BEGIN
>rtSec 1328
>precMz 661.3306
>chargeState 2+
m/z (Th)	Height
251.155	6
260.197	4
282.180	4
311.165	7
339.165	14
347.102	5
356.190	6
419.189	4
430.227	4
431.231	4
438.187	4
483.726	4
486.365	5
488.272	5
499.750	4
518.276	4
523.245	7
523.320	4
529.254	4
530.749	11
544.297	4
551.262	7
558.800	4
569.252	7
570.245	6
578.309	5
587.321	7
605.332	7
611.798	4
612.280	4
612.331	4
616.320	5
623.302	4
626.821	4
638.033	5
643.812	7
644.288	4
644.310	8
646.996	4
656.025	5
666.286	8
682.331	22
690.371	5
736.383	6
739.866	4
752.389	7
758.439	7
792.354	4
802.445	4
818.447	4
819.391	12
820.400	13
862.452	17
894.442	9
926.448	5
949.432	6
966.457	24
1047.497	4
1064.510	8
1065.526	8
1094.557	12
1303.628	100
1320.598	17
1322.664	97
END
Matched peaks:
569.25 → y4
682.33 → y5 +I
819.39 → y6 +H
966.46 → y7 +F
1065.53 → y8 +V
356.19 → b3 +QQV
949.43 → y7-NH3
339.17 → b3-NH3
820.40 → y6+i
ID: QQVFHISC(cam)FR (99%)
PTMs: carbamidomethylation on C8
Chemical formula: C59H88N18O15S
Monoisotopic mass: 1320.6397 Da
Mass error: +5.2 ppm
From protein: LIM domain and actin-binding protein 1 (Lima1, Q9ERG0)
Protein positions: 405-414
Organism: Mus musculus
Stretches of unproven order: S7-R10

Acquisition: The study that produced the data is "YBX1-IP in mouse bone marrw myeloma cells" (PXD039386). Organism(s): Mus musculus. The peptides come from proteins digested with trypsin. The fragmentation method was CID, and the measurements were made on Q Exactive HF.